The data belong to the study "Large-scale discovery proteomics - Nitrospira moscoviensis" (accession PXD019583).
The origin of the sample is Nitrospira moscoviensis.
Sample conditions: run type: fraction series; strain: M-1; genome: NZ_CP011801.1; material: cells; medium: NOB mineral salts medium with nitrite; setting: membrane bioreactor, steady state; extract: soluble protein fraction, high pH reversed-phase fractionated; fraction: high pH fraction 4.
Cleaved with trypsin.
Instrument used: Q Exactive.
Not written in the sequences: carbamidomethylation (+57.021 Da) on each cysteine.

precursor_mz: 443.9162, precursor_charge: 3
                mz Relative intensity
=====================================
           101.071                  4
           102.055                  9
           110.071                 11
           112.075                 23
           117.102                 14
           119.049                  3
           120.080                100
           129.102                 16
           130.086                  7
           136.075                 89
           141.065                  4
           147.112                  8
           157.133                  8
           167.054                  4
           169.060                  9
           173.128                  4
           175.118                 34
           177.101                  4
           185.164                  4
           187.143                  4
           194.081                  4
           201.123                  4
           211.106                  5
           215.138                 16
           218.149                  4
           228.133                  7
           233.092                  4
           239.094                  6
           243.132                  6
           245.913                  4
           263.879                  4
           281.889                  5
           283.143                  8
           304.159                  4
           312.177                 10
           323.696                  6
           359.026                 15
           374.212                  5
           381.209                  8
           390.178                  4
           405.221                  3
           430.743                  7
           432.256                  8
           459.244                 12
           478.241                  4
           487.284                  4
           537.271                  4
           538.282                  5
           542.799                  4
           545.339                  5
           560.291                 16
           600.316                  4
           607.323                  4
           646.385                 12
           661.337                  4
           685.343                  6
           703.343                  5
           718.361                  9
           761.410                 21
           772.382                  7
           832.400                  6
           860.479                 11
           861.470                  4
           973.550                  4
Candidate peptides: {"VQELVDTLKER": "confident, 99%"}
PTMs: none
Explained intensity: 23%
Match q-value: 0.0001
Species: Nitrospira moscoviensis
Order not shown by the fragments: V1-Q2
Explained peaks: 101.071 [imm(Q)]; 102.055 [imm(E)]; 175.118 [y(1)]; 211.106 [b(2)-17]; 228.133 [b(2)]; 304.159 [y(2)]; 323.696 [y(5)^2]; 381.209 [y(6)^2]; 430.743 [y(7)^2]; 432.256 [y(3)]; 487.284 [y(8)^2]; 542.799 [y(9)-18^2]; 545.339 [y(4)]; 607.323 [y(10)-17^2]; 646.385 [y(5)]; 761.410 [y(6)]; 860.479 [y(7)]
Probable second peptide in the scan: EGFYNGTTFHR/3 at m/z 443.54, with 312.177 [y(2)]; 459.244 [y(3)]; 560.291 [y(4)]; 661.337 [y(5)]; 718.361 [y(6)]; 832.400 [y(7)]